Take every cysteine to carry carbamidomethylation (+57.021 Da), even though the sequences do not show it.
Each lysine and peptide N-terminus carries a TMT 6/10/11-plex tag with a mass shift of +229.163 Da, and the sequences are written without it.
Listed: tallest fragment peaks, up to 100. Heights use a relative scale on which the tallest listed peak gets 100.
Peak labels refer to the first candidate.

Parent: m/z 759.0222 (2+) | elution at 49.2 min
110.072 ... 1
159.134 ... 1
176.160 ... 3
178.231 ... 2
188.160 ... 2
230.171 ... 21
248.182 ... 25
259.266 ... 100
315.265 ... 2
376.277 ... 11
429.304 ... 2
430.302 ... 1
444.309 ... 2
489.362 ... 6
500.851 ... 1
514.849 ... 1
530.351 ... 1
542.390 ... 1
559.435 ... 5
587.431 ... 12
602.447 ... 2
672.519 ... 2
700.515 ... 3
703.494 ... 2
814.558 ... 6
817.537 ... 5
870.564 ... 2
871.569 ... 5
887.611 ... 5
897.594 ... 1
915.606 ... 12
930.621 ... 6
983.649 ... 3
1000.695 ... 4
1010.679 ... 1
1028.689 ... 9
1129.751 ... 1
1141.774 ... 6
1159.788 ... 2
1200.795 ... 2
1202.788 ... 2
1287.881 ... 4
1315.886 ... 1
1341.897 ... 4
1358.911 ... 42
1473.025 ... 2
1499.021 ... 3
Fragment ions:
tag ion 230.171
y1 376.277
y2 489.362
b5 2+ 514.849
a1 559.435
b1 587.431
y3 602.447
a2 672.519
b2 700.515
y4 703.494
b3 814.558
y5 817.537
a4 887.611
b4-H2O 897.594
b4 915.606
y6 930.621
a5 1000.695
b5-H2O 1010.679
b5 1028.689
b6 1141.774
Assignment: KINTIIK (confidence 0.80); KLNTIIK (confidence 0.15)
Precursor neutral mass: 1516.030 Da

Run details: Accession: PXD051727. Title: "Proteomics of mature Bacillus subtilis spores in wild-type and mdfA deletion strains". Sampled organism(s): Bacillus subtilis PY79. Experimental condition: strain: PY79; material: mature spores; extract: high pH reversed-phase peptide fraction; fraction: 8. enzyme=trypsin. Data were collected on Orbitrap Fusion.